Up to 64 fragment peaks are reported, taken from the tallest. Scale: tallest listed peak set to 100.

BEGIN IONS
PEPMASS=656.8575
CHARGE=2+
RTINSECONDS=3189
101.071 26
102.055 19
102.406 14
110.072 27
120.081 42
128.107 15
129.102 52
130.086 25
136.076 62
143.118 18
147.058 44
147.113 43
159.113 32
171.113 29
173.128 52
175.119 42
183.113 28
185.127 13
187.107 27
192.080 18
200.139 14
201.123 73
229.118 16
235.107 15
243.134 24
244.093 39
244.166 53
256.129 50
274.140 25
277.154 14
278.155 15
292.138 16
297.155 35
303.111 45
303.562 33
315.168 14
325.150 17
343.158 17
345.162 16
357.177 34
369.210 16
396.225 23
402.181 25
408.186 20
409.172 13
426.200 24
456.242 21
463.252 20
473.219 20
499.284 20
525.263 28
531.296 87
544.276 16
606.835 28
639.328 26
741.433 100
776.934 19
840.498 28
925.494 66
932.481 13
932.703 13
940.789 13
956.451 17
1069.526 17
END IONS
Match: AVC(+71.04)QVPLPGVMK, 99%
PTMs: propionamide on C3
Formula: C58H101N15O15S2
Calculated mass: 1311.7043 Da
Precursor mass error: -2.9 ppm
Explained intensity: 26%
Bonds covered: 7 of 11
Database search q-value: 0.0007
Observed mass: 1311.700 Da
Order not fixed by the main ion series: A1-V2, P6-L7, P8-V10
Fragment ions: y1 at 147.113, y2 at 278.155, y5 at 531.296, y7 at 741.433, y8 at 840.498, b2 at 171.113, b3 at 345.162, b4 at 473.219, y1-H2O at 129.102, y1-NH3 at 130.086, a2 at 143.118, int(VC(+71.04)Q) at 402.181, immonium Q at 101.071

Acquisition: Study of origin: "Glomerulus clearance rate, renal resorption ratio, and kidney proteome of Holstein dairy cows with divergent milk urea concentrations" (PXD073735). Origin (species): Bos taurus. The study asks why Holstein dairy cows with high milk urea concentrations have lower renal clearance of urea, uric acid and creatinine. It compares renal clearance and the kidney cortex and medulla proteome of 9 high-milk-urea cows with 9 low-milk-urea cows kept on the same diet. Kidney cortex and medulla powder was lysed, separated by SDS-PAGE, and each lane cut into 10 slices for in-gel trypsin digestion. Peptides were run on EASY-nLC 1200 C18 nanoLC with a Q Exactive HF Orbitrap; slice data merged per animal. Sample conditions: strain: German Holstein; material: kidney cortex and medulla; medium: total mixed ration, 15% crude protein. The protease used was trypsin. Which instrument? Q Exactive HF.